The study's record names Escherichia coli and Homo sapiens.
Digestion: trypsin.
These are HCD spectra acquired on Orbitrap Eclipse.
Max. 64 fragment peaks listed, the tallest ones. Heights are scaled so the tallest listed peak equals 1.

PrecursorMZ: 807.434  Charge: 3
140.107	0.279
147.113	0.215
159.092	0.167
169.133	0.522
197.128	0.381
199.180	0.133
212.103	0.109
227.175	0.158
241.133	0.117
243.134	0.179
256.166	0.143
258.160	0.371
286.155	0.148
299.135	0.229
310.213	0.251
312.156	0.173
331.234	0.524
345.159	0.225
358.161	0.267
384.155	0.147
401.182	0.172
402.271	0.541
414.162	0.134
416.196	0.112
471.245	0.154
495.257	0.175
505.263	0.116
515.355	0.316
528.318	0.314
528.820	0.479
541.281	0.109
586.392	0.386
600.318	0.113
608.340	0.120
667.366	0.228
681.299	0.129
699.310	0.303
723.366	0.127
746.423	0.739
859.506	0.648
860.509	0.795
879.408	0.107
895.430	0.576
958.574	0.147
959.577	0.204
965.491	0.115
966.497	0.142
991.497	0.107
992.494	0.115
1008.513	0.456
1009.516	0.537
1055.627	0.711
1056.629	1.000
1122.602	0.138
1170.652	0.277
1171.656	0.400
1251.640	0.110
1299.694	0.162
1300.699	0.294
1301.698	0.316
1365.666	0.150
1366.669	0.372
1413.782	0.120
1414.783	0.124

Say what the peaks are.
m/z 147.113: y(1) +K
m/z 331.234: y(2) +K[Propionyl]
m/z 402.271: y(3) +A
m/z 515.355: y(4) +L
m/z 586.392: y(5) +A
m/z 746.423: y(6) +C[Carbamidomethyl]
m/z 859.506: y(7) +L
m/z 958.574: y(8) +V
m/z 1055.627: y(9) +P
m/z 528.318: y(9)^2+
m/z 1170.652: y(10) +D
m/z 1299.694: y(11) +E
m/z 286.155: b(2) +WV
m/z 401.182: b(3) +D
m/z 699.310: b(6) +PNS
m/z 895.430: b(8) +PV
m/z 1008.513: b(9) +L
m/z 1365.666: b(12) +LED
m/z 681.299: b(6)-H2O
m/z 991.497: b(9)-NH3
m/z 258.160: a(2)
m/z 169.133: internal PV-CO
m/z 197.128: internal PV
m/z 199.180: internal LL-CO
m/z 212.103: internal PN
m/z 227.175: internal LL
m/z 243.134: internal LE
m/z 256.166: internal AK[Propionyl]
m/z 299.135: internal PNS
m/z 310.213: internal PVL
m/z 312.156: internal VDP
m/z 345.159: internal LC[Carbamidomethyl]A
m/z 358.161: internal LED
m/z 414.162: internal DPNS
m/z 416.196: internal C[Carbamidomethyl]ALA
m/z 471.245: internal LLED
m/z 495.257: internal PNSPV
m/z 541.281: internal PVLC[Carbamidomethyl]A
m/z 608.340: internal PNSPVL
m/z 667.366: internal PVLLED
m/z 159.092: immonium W
m/z 992.494: b(9)-NH3 M+1
m/z 1009.516: b(9) M+1
m/z 1171.656: y(10) M+1

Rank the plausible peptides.
1) WVDPNSPVLLEDPVLC[Carbamidomethyl]ALAK[Propionyl]K | 90%

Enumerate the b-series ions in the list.
b2, b3, b6, b8, b9 and b12.

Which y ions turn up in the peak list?
y1, y2, y3, y4, y5, y6, y7, y8, y9, y10 and y11.

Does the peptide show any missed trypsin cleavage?
The peptide contains none.